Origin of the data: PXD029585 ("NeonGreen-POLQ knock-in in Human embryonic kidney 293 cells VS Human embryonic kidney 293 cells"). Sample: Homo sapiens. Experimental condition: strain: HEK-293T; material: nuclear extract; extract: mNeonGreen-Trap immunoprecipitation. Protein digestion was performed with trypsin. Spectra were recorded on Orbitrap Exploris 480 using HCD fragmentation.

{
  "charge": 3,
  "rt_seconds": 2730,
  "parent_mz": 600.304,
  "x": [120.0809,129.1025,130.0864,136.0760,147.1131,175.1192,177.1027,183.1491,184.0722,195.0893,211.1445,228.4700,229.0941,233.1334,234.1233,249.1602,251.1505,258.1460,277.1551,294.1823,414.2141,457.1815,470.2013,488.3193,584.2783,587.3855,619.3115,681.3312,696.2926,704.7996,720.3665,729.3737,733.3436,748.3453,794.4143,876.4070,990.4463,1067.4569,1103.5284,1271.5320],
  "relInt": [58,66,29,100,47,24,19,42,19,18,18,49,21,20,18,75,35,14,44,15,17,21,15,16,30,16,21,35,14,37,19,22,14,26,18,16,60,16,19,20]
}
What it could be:
  NNIENFSKDKDSIFK, probability 90%
Chemical formula: C79H123N21O27; Calculated mass: 1797.8897 Da; Cleavages seen: 4 of 14; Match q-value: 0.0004; Species: Homo sapiens; Neutral mass: 1797.890 Da
Interpreted peaks:
| m/z | ion |
|---|---|
| 120.0809 | immonium F |
| 129.1025 | y1-H2O |
| 130.0864 | y1-NH3 |
| 147.1131 | y1 |
| 229.0941 | b2 |
| 277.1551 | y2-NH3 |
| 294.1823 | y2 |
| 720.3665 | y12-H2O 2+ |
| 729.3737 | y12 2+ |